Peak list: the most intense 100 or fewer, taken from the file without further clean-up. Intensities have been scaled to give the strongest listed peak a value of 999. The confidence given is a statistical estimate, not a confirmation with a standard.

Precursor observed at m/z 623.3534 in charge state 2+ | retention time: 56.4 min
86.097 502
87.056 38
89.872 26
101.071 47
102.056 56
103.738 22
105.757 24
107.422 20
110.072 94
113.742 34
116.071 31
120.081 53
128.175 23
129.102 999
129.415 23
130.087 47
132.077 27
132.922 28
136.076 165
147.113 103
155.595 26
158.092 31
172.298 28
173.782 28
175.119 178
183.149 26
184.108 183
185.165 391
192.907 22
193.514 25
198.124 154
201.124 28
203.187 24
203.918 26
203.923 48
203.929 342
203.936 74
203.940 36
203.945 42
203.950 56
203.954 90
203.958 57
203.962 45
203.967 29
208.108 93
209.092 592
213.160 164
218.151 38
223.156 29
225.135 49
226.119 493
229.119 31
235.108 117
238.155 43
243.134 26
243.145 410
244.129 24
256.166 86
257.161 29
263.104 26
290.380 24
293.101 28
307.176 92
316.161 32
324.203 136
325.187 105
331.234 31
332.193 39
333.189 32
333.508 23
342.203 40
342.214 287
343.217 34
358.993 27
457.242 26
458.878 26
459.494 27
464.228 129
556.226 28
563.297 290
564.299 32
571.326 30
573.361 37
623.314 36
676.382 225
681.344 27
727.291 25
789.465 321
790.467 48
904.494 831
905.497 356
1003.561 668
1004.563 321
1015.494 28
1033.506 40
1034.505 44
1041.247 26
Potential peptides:
1. NKVDLIVMGTR - 99%
Modified residues: none; Theoretical neutral mass: 1244.6911 Da; Error: +0.9 ppm; Cleavages seen: 8 of 10; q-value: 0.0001; Neutral mass: 1244.692 Da
Explained peaks: 904.49 [y_8], 1003.56 [y_9], 86.10 [imm. L/I], 226.12 [b_2-17], 243.15 [b_2], 185.17 [int(IV-28)], 905.50 [y_8 iso1], 789.47 [y_7], 1004.56 [y_9 iso1], 563.30 [y_5], 342.21 [b_3], 676.38 [y_6], 175.12 [y_1], 213.16 [int(IV)], 324.20 [b_3-18], 464.23 [y_4], 325.19 [b_3-17], 225.14 [b_2-18], 790.47 [y_7 iso1], 342.20 [int(DLI)], 87.06 [a_1], 343.22 [b_3 iso1], 564.30 [y_5 iso1], 333.19 [y_3], 316.16 [y_3-17], 229.12 [int(DL)], 158.09 [y_1-17], 201.12 [int(DL-28)], 457.24 [b_4]

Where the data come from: Cleaved with trypsin. The measurements were made on Q Exactive.